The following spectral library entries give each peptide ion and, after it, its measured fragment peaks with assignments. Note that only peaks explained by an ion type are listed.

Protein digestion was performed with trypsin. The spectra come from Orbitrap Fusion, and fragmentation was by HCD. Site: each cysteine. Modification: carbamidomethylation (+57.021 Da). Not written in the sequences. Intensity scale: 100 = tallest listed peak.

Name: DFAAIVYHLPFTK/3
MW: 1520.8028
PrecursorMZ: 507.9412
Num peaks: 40
129.102 5 y1-H2O
130.086 4 y1-NH3
136.075 4 imm Y
143.081 2 int AA
147.112 6 y1
157.133 8 int AI-CO
185.128 5 int AI
185.164 5 int IV-CO
211.144 4 int LP
213.159 2 int IV
230.150 2 y2-H2O
235.107 100 a2
235.144 2 int VY-CO
245.092 4 b2-H2O
248.160 9 y2
251.150 2 int HL
256.165 14 int AAI
263.102 16 b2
263.138 2 int VY
284.196 3 int AIV
301.129 3 int YH
334.139 6 b3
355.233 5 int AAIV
371.715 6 y6 2+
395.228 2 y3
400.197 5 int VYH
414.213 5 int YHL
453.247 6 y7 2+
474.270 3 y4-H2O
492.281 33 y4
502.781 7 y8 2+
513.281 5 int IVYH
559.323 7 y9 2+
594.841 6 y10 2+
605.365 11 y5
630.359 9 y11 2+
742.423 11 y6
905.484 18 y7
1004.553 12 y8
1117.637 2 y9
Probability correct: 99%

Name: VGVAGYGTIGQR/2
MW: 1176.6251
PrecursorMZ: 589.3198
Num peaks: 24
129.102 42 a2
136.075 66 imm Y
143.118 13 int VA-CO
157.097 21 b2
159.076 7 int GT
171.113 12 int VA
175.119 21 y1
187.144 26 int TI-CO
197.128 7 int TI-H2O
215.139 19 int TI
228.134 19 int GVA
256.165 35 b3
285.156 13 int GVAG
299.208 10 a4
327.202 10 b4
360.199 14 y3
473.283 11 y4
574.330 13 y5
631.352 59 y6
794.414 29 y7
851.435 100 y8
922.472 87 y9
1021.539 7 y10
1078.560 14 y11
Probability correct: 99%

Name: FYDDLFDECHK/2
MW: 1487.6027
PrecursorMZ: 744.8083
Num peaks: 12
129.102 49 y1-H2O
130.086 18 y1-NH3
136.076 100 imm Y
147.113 37 y1
283.144 80 a2
284.172 11 y2
311.138 18 b2
444.202 10 y3
688.271 16 y5
835.340 25 y6
948.426 10 y7
1178.475 20 y9
Probability correct: 99%

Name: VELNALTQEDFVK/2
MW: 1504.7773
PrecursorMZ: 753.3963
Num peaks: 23
129.102 33 y1-H2O
130.086 17 y1-NH3
147.113 31 y1
186.087 11 int NA
197.128 13 int LT-H2O
200.139 11 int LN-CO
201.123 71 a2
215.139 14 int LT
228.134 27 int LN
229.118 100 b2
246.181 11 y2
299.171 21 int LNA
342.202 12 b3
393.250 14 y3
508.276 12 y4
527.281 8 b5
637.320 12 y5
765.378 19 y6
866.424 56 y7
979.510 43 y8
1050.546 29 y9
1164.588 25 y10
1277.672 15 y11
Probability correct: 99%

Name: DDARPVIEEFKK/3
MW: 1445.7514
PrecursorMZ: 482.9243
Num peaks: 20
129.102 100 y1-H2O
130.086 29 y1-NH3
147.113 50 y1
203.066 12 a2
231.061 11 b2
275.208 17 y2
278.130 9 b5 2+
331.679 13 y5-H2O 2+
422.277 18 y3
424.267 16 int ARPV
458.200 13 b4
533.308 11 y4-H2O
551.320 18 y4
608.857 19 y10 2+
626.325 11 a6
654.321 44 b6
662.352 18 y5-H2O
680.362 45 y5
767.406 9 b7
793.443 13 y6
Probability correct: 99%